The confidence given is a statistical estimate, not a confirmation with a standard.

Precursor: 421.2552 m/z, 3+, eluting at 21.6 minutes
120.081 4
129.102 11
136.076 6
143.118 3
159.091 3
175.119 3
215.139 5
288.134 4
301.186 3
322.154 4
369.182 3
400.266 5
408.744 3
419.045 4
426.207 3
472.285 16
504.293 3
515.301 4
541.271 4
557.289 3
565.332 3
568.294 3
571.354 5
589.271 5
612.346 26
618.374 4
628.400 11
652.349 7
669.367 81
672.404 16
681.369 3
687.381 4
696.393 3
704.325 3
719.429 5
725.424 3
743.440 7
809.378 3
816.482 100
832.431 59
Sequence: VAFKPTSTIGIK (90%)
PTMs: none | Calculated mass: 1260.7442 Da | Share of listed intensity explained: 31% | Protein match: Chorismate synthase (CHLRE_03g145747v5, A0A2K3DVB7) | Location: 327-338 | Taxon: Chlamydomonas reinhardtii | Precursor neutral mass: 1260.744 Da
Fragment assignments:
120.081 4 F immonium
129.102 11 y1-H2O
136.076 6 unassigned
143.118 3 a2
159.091 3 unassigned
175.119 3 unassigned
215.139 5 unassigned
288.134 4 unassigned
301.186 3 y6-NH3++
322.154 4 unassigned
369.182 3 unassigned
400.266 5 unassigned
408.744 3 y8++
419.045 4 unassigned
426.207 3 unassigned
472.285 16 unassigned
504.293 3 unassigned
515.301 4 unassigned
541.271 4 unassigned
557.289 3 int. PTSTIG
565.332 3 unassigned
568.294 3 unassigned
571.354 5 unassigned
589.271 5 unassigned
612.346 26 unassigned
618.374 4 y6
628.400 11 unassigned
652.349 7 unassigned
669.367 81 unassigned
672.404 16 unassigned
681.369 3 unassigned
687.381 4 unassigned
696.393 3 unassigned
704.325 3 unassigned
719.429 5 y7
725.424 3 unassigned
743.440 7 unassigned
809.378 3 unassigned
816.482 100 y8
832.431 59 unassigned

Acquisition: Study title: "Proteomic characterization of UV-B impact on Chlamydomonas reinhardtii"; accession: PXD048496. Sample species: Chlamydomonas reinhardtii. Experimental condition: material: cells, membrane-enriched pellet; treatment: UV-B; time: 16 h; medium: High Salt Medium. Proteins were cut into peptides with trypsin. The experiment used Q Exactive HF as its mass spectrometer.